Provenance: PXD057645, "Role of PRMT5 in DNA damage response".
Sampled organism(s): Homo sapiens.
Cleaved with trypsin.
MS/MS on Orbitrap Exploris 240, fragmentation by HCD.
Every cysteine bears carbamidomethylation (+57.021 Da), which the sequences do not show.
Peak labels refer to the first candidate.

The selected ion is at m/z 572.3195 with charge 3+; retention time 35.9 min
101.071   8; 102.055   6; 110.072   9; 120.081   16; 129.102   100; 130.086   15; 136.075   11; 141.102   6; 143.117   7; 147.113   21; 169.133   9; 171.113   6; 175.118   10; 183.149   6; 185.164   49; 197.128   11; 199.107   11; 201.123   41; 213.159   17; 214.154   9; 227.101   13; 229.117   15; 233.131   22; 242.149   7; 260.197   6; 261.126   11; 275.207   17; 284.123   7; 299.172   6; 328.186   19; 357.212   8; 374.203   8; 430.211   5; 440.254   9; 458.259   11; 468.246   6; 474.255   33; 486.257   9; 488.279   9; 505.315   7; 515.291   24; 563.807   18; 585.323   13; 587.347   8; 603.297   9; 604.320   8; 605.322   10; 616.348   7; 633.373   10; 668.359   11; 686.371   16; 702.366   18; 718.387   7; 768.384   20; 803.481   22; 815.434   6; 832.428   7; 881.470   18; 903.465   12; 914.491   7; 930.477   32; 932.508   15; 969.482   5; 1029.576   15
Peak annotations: {"101.07": "imm(Q)", "102.06": "imm(E)", "129.10": "y1-H2O", "130.09": "y1-NH3", "147.11": "y1", "201.12": "a2", "229.12": "b2", "275.21": "y2", "284.12": "internal PEG", "299.17": "internal GLQ", "357.21": "b3", "430.21": "internal GLQM", "458.26": "a4", "468.25": "b4-H2O", "486.26": "b4", "505.32": "y4", "515.29": "y9++", "585.32": "b5", "616.35": "y5-NH3", "633.37": "y5", "668.36": "b6-H2O", "686.37": "b6", "803.48": "y7", "969.48": "b9", "1029.58": "y9"}
Sequence: DLKEVTPEGLQMVKK
Estimated confidence: 99%
Other contenders: none
Modified residues: none
Elemental formula: C75H131N19O24S
Precursor mass error: +1.8 ppm
Intensity explained: 44%
Cleavages seen: 11 of 14
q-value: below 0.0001
Protein's organism: Homo sapiens
Neutral mass: 1713.937 Da